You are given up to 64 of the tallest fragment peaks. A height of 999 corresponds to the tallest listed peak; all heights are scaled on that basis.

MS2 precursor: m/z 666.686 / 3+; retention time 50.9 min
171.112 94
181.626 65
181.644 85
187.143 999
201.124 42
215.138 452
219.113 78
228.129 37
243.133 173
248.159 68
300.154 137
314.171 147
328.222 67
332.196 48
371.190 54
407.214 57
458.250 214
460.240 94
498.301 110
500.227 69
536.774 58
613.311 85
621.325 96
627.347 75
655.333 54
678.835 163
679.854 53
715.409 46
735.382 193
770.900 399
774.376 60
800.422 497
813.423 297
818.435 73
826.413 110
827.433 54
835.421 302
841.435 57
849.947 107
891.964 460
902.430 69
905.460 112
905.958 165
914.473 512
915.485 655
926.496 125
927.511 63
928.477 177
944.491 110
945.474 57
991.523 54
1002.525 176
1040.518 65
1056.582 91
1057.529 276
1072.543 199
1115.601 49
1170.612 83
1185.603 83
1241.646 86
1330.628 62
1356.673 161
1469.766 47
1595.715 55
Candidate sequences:
#1 GIEVRPYEQIWEHLTK, 98%
Mods: none
Formula: C92H140N24O26
Monoisotopic mass: 1997.0371 Da
Cleavages seen: 9 of 15
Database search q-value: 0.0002
Protein match: Putative Xaa-Pro aminopeptidase FRA1 (FRA1, Q07825)
Taxon: Saccharomyces cerevisiae
Observed mass: 1997.036 Da
Specificity: one end was not made by the enzyme
Stretches of unproven order: G1-I2, R5-E8, H13-L14, T15-K16
Peaks accounted for: 171.11 = b2+ | 248.16 = y2+ | 300.15 = b3+ | 314.17 = y5++ | 371.19 = internal EQI | 407.21 = y6++ | 498.30 = y4+ | 536.77 = b9++ | 627.35 = y5+ | 800.42 = y12++ | 813.42 = y6+ | 841.44 = y13-NH3++ | 849.95 = y13++ | 905.46 = y14-H2O++ | 905.96 = y14-NH3++ | 914.47 = y14++ | 926.50 = y7+ | 944.49 = b8+ | 1072.54 = b9+ | 1185.60 = b10+

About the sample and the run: The sample was prepared from Saccharomyces cerevisiae. Cleavage enzyme: trypsin. Acquired on Orbitrap Eclipse with HCD.